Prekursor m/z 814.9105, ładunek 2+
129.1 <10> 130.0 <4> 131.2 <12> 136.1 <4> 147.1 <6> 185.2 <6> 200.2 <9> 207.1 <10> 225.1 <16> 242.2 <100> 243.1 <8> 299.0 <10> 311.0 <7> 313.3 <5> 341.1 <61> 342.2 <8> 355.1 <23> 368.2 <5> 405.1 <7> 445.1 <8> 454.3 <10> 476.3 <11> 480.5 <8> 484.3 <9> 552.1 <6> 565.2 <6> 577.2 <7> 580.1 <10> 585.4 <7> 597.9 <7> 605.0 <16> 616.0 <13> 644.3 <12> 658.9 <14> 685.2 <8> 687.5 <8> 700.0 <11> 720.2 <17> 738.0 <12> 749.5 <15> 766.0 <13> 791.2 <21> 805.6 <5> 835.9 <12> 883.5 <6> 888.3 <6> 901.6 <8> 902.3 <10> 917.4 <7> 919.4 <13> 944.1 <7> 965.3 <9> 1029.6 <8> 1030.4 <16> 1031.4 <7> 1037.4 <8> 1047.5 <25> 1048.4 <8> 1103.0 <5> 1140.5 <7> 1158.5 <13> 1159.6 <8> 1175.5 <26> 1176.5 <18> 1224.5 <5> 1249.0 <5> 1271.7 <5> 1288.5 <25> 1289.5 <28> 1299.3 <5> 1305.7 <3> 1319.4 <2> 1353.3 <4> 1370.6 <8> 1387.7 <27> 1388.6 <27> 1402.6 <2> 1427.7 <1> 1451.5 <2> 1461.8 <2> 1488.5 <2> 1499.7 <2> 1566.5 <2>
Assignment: IQVLQQQADEAEEK
Estimated confidence: 99%
PTMs: none
Molecular formula: C68H113N19O27
Theoretical neutral mass: 1627.8053 Da
Explained intensity: 56%
Backbone bonds with an ion: 10 of 13
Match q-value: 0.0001
Order not fixed by the main ion series: I1-Q2, D9-E10
Peaks accounted for:
* 147.1 = y1 +K
* 405.1 = y3 +EE
* 476.3 = y4 +A
* 720.2 = y6 +DE
* 791.2 = y7 +A
* 919.4 = y8 +Q
* 1047.5 = y9 +Q
* 1175.5 = y10 +Q
* 1288.5 = y11 +L
* 1387.7 = y12 +V
* 242.2 = b2 +IQ
* 341.1 = b3 +V
* 454.3 = b4 +L
* 1224.5 = b11
* 129.1 = y1-18
* 902.3 = y8-17
* 1030.4 = y9-17
* 1158.5 = y10-17
* 1271.7 = y11-17
* 1370.6 = y12-17
* 685.2 = y12-18^2
* 749.5 = y13-18^2
* 225.1 = b2-17
* 565.2 = b5-17
* 313.3 = a3
* 1031.4 = y9-17 13C
* 1048.4 = y9 13C
* 1159.6 = y10-17 13C
* 1176.5 = y10 13C
* 1388.6 = y12 13C

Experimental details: Sampled organism(s): Xenopus laevis. Recorded for this sample: material: egg extract; extract: biotinylated H3.3 N-terminal tail peptide pull-down, streptavidin beads. Protein cleavage by trypsin. Instrument: Orbitrap Fusion, HCD. Low-resolution MS/MS; allow 0.5 m/z on fragment masses.